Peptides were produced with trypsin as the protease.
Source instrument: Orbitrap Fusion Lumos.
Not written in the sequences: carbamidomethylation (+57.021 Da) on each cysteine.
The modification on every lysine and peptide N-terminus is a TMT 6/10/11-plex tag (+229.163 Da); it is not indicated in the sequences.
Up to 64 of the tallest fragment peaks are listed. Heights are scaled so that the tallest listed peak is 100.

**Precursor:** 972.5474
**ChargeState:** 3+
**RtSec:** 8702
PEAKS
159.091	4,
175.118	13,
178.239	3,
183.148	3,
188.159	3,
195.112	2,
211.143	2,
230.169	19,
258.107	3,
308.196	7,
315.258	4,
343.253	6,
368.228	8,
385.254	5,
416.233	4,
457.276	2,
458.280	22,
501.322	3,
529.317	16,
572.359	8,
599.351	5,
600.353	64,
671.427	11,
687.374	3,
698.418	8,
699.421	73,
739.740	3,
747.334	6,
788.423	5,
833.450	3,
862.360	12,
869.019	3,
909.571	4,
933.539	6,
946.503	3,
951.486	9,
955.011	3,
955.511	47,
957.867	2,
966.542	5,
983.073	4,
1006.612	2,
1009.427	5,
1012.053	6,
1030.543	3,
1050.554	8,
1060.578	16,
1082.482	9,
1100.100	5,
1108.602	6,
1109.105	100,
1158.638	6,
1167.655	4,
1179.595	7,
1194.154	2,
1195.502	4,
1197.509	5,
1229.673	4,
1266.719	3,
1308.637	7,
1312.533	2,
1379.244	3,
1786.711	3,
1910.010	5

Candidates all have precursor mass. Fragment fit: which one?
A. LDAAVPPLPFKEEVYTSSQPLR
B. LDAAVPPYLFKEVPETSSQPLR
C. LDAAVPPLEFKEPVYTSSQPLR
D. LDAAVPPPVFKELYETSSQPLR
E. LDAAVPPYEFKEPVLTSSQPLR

A. Matched fragment ions of the b and y series: 26 for A, 15 for B, 22 for C, 15 for D and 15 for E.

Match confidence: 99%
Fragment ions:
y1+	175.118
internal PL-CO	183.148
internal PP	195.112
internal PL	211.143
cleaved tag	230.169
internal DAA	258.107
internal PPL	308.196
a1+	315.258
b1+	343.253
y3-NH3+	368.228
y3+	385.254
b2+	458.280
a3+	501.322
b3+	529.317
a4+	572.359
b4+	600.353
a5+	671.427
y6+	687.374
b5+	699.421
y7+	788.423
y12++	833.450
b12++	869.019
internal PPLPFK	909.571
b13++	933.539
y14-H2O++	946.503
y8+	951.486
y14++	955.511
parent-H2O+++	966.542
b14++	983.073
b8+	1006.612
y15++	1012.053
y9+	1050.554
y16++	1060.578
y17-H2O++	1100.100
y17++	1109.105
b17++	1158.638
y10+	1179.595
y19++	1194.154
y20++	1229.673
y11+	1308.637
y14+	1910.010